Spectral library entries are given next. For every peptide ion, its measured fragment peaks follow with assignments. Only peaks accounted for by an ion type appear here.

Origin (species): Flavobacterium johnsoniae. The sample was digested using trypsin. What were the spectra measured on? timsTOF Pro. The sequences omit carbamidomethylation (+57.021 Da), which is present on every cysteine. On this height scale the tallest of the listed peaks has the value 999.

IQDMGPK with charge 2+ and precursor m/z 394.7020
244.16 | 155 y2
283.17 | 50 y3-H2O
301.19 | 340 y3
304.10 | 20 DMG internal
432.23 | 701 y4
529.25 | 95 y5-H2O
547.26 | 732 y5
642.28 | 26 b6
657.31 | 214 y6-H2O
658.29 | 999 y6-NH3
675.31 | 953 y6
Match confidence: 99%

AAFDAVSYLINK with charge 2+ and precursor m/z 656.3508
244.13 | 39 y2-NH3
261.16 | 41 y2
286.14 | 25 DAV internal
334.14 | 144 AFD internal
405.18 | 246 b4
476.22 | 160 b5
477.27 | 31 SYLI internal
487.32 | 67 y4
547.29 | 48 a6
575.28 | 141 b6
650.39 | 313 y5
737.42 | 999 y6
836.49 | 203 y7
907.52 | 395 y8
938.46 | 29 b9
1022.55 | 658 y9
1169.62 | 184 y10
Match confidence: 99%

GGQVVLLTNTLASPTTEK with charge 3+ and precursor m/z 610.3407
243.11 | 131 b3
342.18 | 156 b4
377.20 | 74 y3
441.25 | 203 b5
478.25 | 75 y4
522.28 | 72 y10-H2O++
554.33 | 128 b6
575.30 | 321 y5
638.34 | 95 y12++
662.34 | 770 y6
667.41 | 161 b7
686.39 | 77 y13-NH3++
733.37 | 999 y7
947.51 | 53 y9
966.54 | 49 b10-NH3
1044.53 | 96 y10-NH3
1144.58 | 174 y11-H2O
1162.60 | 59 y11
1257.67 | 101 y12-H2O
1535.87 | 72 b16-H2O
Match confidence: 99%